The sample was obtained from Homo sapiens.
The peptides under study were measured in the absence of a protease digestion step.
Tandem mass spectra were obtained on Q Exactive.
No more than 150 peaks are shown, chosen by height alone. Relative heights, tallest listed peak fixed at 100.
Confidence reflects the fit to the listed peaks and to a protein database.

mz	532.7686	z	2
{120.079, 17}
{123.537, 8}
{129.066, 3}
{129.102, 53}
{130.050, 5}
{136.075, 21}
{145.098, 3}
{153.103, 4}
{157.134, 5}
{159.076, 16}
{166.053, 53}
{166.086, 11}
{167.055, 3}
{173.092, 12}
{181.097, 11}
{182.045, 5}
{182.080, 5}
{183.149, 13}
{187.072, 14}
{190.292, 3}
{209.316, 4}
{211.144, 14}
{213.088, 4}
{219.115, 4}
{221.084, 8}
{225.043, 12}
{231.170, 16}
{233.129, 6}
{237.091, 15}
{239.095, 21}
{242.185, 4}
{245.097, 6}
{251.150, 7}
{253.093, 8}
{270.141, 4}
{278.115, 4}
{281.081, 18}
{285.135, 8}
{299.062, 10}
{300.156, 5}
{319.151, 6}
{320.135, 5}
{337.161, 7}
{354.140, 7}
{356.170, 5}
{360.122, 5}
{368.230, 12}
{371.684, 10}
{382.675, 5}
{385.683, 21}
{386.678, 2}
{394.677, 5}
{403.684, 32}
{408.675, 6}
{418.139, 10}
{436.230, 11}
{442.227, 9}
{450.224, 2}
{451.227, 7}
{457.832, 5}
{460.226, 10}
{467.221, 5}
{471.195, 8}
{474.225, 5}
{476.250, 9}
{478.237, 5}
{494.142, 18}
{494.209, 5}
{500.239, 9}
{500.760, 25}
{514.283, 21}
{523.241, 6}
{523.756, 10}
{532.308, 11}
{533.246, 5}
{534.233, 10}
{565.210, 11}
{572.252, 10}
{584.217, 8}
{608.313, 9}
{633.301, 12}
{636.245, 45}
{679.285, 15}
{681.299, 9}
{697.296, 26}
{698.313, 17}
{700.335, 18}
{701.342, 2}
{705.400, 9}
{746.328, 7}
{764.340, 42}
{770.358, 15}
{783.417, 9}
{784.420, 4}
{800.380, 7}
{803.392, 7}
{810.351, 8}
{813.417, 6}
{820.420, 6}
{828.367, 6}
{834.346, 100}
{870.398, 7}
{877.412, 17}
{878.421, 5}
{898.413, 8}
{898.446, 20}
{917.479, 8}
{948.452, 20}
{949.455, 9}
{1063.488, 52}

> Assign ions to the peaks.
231.170: y2 | 368.230: y3 | 705.400: y6 | 820.420: y7 | 917.479: y8 | 245.097: b2 | 360.122: b3 | 584.217: b5 | 697.296: b6 | 834.346: b7 | 474.225: b8 2+ | 181.097: b2-CH4SO | 633.301: b6-CH4SO | 679.285: b6-H2O | 770.358: b7-CH4SO | 408.675: b7-H2O 2+ | 500.760: parent-CH4SO 2+ | 523.756: parent-H2O 2+

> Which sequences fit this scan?
M[+15.9949]PDHSIHLV (prob. 0.99)
Probable second peptide in the scan: DALKAFHDM[+15.9949]/2 at m/z 532.25, with 166.053: y1 | 187.072: b2 | 281.081: y2 | 300.156: b3 | 418.139: y3 | 565.210: y4 | 636.245: y5 | 764.340: y6 | 783.417: b7 | 898.446: b8